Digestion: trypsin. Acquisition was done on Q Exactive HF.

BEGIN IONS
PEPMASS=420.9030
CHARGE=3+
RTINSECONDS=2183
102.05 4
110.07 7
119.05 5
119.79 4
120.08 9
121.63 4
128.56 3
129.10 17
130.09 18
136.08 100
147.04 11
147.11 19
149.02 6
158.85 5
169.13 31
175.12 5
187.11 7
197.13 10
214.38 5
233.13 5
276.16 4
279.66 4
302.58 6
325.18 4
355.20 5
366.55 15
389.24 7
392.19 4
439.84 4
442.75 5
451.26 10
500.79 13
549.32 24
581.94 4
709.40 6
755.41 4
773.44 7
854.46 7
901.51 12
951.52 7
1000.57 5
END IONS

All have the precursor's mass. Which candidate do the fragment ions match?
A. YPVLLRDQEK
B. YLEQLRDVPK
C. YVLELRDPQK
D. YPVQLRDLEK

D
The b and y ions that match come to 7 for A, 2 for B, 2 for C and 9 for D.

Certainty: confident
Labelled peaks: 147.11 [y1 +K]; 276.16 [y2 +E]; 389.24 [y3 +L]; 773.44 [y6 +LRD]; 901.51 [y7 +Q]; 451.26 [y7 2+]; 1000.57 [y8 +V]; 500.79 [y8 2+]; 549.32 [y9 2+ +P]; 366.55 [y9 3+]; 129.10 [y1-H2O]; 130.09 [y1-NH3]; 442.75 [y7-NH3 2+]; 854.46 [b7-H2O]; 233.13 [a2]; 169.13 [int(PV-CO)]; 197.13 [int(PV)]; 325.18 [int(PVQ)]; 709.40 [int(PVQLRD)]; 102.05 [imm E]; 136.08 [imm Y]